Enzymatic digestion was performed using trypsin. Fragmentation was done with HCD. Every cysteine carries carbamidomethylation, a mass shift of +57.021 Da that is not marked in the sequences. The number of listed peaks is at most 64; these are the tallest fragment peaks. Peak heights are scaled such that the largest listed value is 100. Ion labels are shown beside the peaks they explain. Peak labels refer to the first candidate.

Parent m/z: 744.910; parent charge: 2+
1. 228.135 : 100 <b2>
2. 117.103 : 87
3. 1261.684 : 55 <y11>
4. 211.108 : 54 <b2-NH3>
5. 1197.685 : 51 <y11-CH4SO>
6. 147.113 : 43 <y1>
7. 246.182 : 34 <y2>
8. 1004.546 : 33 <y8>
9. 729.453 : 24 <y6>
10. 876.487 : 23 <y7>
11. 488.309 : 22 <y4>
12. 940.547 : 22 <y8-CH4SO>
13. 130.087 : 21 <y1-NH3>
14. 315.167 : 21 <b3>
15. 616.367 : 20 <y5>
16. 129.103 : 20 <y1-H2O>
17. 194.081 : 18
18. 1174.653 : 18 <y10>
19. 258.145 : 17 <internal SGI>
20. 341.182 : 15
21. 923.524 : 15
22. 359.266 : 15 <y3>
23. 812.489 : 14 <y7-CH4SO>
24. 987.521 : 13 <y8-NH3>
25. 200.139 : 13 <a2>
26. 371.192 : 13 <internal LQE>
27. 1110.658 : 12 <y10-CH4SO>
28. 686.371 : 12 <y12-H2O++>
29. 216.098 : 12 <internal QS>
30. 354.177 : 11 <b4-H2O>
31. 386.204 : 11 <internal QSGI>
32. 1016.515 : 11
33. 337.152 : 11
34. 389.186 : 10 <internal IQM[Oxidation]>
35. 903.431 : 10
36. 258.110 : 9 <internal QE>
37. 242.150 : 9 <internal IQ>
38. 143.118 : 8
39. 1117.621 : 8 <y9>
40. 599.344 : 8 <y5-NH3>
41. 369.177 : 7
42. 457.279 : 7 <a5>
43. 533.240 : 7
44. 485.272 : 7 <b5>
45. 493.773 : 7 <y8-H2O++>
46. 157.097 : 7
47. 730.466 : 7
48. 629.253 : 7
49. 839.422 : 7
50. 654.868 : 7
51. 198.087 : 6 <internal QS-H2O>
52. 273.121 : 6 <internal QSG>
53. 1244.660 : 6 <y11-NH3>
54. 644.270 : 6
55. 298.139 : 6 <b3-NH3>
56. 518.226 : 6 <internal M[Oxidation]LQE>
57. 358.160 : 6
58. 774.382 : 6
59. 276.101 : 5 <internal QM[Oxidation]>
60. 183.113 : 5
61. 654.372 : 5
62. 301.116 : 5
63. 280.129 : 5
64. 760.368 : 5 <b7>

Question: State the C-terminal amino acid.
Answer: That is lysine (K).

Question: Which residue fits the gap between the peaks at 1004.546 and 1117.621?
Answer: Observed 113.075, residue mass 113.084, matched to leucine or isoleucine (L/I).

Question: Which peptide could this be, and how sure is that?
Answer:
  VQSGIQM[Oxidation]LQEIVK, probability 0.99

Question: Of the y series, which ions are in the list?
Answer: y1, y2, y3, y4, y5, y6, y7, y8, y9, y10 and y11.

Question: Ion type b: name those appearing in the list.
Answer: b2, b3, b5 and b7.

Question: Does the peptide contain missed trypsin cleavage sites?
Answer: No missed cleavages.

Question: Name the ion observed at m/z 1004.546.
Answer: m/z 1004.546: y8, the last 8 residues (QMLQEIVK), charge 1+.